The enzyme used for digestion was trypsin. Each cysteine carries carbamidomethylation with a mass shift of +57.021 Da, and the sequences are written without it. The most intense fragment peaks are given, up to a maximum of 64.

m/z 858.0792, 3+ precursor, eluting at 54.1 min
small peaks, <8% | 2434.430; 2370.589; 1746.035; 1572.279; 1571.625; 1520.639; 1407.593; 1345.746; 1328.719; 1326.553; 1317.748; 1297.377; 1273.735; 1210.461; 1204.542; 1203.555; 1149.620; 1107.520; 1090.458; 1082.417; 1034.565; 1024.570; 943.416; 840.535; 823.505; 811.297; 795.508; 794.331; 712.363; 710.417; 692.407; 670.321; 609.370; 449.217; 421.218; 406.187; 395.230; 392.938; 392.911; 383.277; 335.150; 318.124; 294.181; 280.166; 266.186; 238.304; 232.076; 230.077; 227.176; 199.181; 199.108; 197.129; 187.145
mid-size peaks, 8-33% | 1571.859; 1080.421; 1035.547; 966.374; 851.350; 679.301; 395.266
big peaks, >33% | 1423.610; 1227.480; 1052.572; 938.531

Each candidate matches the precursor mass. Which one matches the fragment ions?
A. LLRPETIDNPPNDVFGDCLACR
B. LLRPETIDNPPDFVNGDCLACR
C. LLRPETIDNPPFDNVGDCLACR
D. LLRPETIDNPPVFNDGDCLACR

Pick D, LLRPETIDNPPVFNDGDCLACR.

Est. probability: 0.99
Peak identities: 335.150 (y_2+) | 406.187 (y_3+) | 679.301 (y_5+) | 794.331 (y_6+) | 851.350 (y_7+) | 966.374 (y_8+) | 1080.421 (y_9+) | 1227.480 (y_10+) | 1326.553 (y_11+) | 1423.610 (y_12+) | 227.176 (b_2+) | 383.277 (b_3+) | 609.370 (b_5+) | 710.417 (b_6+) | 823.505 (b_7+) | 938.531 (b_8+) | 1052.572 (b_9+) | 1149.620 (b_10+) | 1345.746 (b_12+) | 318.124 (y_2-NH3+) | 1210.461 (y_10-NH3+) | 692.407 (b_6-H2O+) | 1034.565 (b_9-H2O+) | 1035.547 (b_9-NH3+) | 1328.719 (b_12-NH3+) | 199.181 (a_2+) | 795.508 (a_7+) | 1317.748 (a_12+) | 197.129 (internal-PV) | 230.077 (internal-DN) | 232.076 (internal-AC) | 294.181 (internal-PPV) | 670.321 (internal-PPVFND)